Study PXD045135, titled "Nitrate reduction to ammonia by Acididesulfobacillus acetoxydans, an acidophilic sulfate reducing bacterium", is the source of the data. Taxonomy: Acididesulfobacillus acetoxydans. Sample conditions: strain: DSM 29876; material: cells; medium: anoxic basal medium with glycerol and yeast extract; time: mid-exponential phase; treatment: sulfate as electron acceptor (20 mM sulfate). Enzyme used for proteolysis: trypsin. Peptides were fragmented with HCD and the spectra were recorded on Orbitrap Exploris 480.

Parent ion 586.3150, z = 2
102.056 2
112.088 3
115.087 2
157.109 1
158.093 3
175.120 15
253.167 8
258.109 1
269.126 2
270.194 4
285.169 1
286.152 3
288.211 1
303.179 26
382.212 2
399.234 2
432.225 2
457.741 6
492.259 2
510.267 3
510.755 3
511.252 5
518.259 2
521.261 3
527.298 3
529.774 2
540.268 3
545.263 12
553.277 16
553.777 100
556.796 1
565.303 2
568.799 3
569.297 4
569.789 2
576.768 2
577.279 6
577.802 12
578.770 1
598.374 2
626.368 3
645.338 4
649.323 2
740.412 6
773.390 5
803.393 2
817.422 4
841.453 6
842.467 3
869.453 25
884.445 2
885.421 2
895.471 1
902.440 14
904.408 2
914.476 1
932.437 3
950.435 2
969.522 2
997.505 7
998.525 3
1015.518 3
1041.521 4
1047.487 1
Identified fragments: 175.120: y1 +R, 303.179: y2 +Q, 432.225: y3 +E, 645.338: y5 +VN, 773.390: y6 +Q, 902.440: y7 +E, 529.774: y8²⁺ +R, 270.194: b2 +LR, 399.234: b3 +E, 527.298: b4 +Q, 626.368: b5 +V, 740.412: b6 +N, 869.453: b7 +E, 997.505: b8 +Q, 157.109: y1-H2O, 158.093: y1-NH3, 285.169: y2-H2O, 286.152: y2-NH3, 885.421: y7-NH3, 1041.521: y8-NH3, 521.261: y8-NH3²⁺, 253.167: b2-NH3, 382.212: b3-NH3, 510.267: b4-NH3, 598.374: a5, 841.453: a7, 969.522: a8, 577.802: precursor-NH3²⁺, 258.109: EQ internal, 102.056: Imm-E, 112.088: Imm-R-NH3
Proposed sequence: LREQVNEQR [99%]
Modifications: none | Monoisotopic mass: 1170.6105 Da | Mass error: +4.2 ppm | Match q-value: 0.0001 | Protein's organism: Acididesulfobacillus acetoxydans | Observed mass: 1170.615 Da